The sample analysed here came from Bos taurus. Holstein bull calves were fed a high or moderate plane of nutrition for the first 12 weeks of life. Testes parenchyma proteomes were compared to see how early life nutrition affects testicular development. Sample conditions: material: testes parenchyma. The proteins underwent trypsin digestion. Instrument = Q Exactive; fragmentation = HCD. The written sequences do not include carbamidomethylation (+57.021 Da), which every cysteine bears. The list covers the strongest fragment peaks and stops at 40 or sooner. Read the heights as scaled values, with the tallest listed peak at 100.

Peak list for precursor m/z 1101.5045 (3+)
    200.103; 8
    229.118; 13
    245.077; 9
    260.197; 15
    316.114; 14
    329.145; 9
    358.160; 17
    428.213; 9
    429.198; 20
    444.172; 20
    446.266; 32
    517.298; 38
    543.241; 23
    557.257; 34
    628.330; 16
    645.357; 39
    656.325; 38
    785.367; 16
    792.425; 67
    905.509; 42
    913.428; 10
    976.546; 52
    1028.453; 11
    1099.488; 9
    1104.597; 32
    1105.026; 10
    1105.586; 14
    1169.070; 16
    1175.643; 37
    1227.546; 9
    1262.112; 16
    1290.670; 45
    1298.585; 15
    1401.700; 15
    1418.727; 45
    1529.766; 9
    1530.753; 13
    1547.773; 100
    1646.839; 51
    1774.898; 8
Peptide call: EMEENFSVEAANYQDTIGRLQDEIQNMK (confidence 60%)
Measured neutral mass: 3301.492 Da
Ions assigned: 1169.07 is y20^2, 1262.11 is y22^2
Likely also present: IDEAQVEQDAQALFQAGELK (2+), giving 229.12 is b2, 260.20 is y2, 358.16 is b3, 429.20 is b4, 517.30 is y5, 557.26 is b5, 645.36 is y6, 656.33 is b6, 785.37 is b7, 792.43 is y7, 905.51 is y8, 913.43 is b8, 976.55 is y9, 1028.45 is b9, 1099.49 is b10, 1175.64 is y11, 1227.55 is b11, 1290.67 is y12, 1298.59 is b12, 1418.73 is y13, 1547.77 is y14, 1646.84 is y15, 1774.90 is y16